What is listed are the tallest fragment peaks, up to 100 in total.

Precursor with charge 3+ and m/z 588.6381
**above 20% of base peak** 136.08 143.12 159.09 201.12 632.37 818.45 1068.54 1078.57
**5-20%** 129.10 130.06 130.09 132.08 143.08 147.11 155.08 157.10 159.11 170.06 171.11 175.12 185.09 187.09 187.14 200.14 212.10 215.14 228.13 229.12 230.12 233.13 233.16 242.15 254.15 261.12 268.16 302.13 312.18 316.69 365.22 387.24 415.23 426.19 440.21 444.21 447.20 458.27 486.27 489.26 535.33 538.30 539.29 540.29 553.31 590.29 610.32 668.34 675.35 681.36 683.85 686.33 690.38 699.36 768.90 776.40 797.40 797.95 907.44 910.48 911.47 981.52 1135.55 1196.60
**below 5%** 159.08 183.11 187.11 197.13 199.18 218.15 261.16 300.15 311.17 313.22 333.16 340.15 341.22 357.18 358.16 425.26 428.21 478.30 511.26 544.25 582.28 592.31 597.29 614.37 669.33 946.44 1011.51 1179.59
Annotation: y(1)-H2O at 129.10, y(1)-NH3 at 130.09, imm. Y at 136.08, b(2) at 143.08, internal GL-CO at 143.12, y(1) at 147.11, internal PG at 155.08, internal AS at 159.08, imm. W at 159.09, internal SV-CO at 159.11, internal GL at 171.11, y(3)²⁺ at 183.11, internal SV at 187.11, y(2)-H2O at 200.14, y(2)-NH3 at 201.12, b(3)-H2O at 212.10, y(2) at 218.15, internal DI at 229.12, b(3) at 230.12, internal PY-CO at 233.13, internal PY at 261.12, y(5)²⁺ at 268.16, internal SVD at 302.13, b(4)-H2O at 311.17, y(6)²⁺ at 316.69, y(3) at 365.22, internal PGLF at 415.23, b(5)-H2O at 426.19, b(5) at 444.21, internal PYW at 447.20, y(4) at 478.30, internal PGLFA at 486.27, internal PYWP at 544.25, y(6) at 632.37, b(7) at 686.33, y(7) at 818.45, b(9) at 946.44, y(8) at 981.52, y(9) at 1078.57
Likeliest peptide: AASVDIEPYWPGLFAK - almost certain
Mods: none
Formula: C85H122N18O23
Calculated mass: 1762.8930 Da
Matched intensity: 58%
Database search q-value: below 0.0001
From protein: Large ribosomal subunit protein P1 (100117550, A0A7M7G3F8)
Organism: Nasonia vitripennis

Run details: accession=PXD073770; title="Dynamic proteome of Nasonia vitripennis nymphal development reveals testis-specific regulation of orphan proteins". Sample from Nasonia vitripennis. Proteins were digested with trypsin. Tandem mass spectra were obtained on Q Exactive HF.